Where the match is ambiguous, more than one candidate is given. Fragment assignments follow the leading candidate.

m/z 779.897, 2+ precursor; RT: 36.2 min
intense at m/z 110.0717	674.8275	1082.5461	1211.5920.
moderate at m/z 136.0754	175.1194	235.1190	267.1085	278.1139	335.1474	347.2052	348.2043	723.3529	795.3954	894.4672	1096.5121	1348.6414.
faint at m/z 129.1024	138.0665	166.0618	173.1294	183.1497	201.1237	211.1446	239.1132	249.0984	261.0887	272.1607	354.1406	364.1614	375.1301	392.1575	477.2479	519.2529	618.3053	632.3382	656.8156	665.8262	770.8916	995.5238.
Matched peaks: y1 +R (175.1194); y3 +TA (347.2052); y5 +GD (519.2529); y6 +L (632.3382); y7 +Y (795.3954); y8 +V (894.4672); y9 +T (995.5238); y10 +S (1082.5461); y11 +E (1211.5920); y12 +H (1348.6414); y12 2+ (674.8275); y13 2+ +P (723.3529); b2 +LP (211.1446); b3 +H (348.2043); b4 +E (477.2479); y12-H2O 2+ (665.8262); a2 (183.1497); precursor-H2O 2+ (770.8916); internal TV-CO (173.1294); internal TV (201.1237); internal PH (235.1190); internal HE-CO (239.1132); internal HE-H2O (249.0984); internal HE (267.1085); internal HES (354.1406); internal PHE (364.1614); H immonium (110.0717); Y immonium (136.0754)
Assignment: LPHESTVYLGDTAR
Posterior probability: 0.99
Alternative assignments: none found
Mods: none
Calculated mass: 1557.7787 Da
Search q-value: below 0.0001
Source protein: Glutamate racemase (murI, Q1D0D5)
Residues: 29-42
Organism: Myxococcus xanthus
Measured neutral mass: 1557.779 Da
Order not fixed by the main ion series: G10-D11, T12-A13

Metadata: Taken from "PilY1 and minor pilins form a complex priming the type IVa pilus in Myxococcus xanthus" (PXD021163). The biological source of the sample is Myxococcus xanthus DK 1622. Sample conditions: strain: DK1622 derivative. Proteins were digested with trypsin. The spectra were recorded on Q Exactive.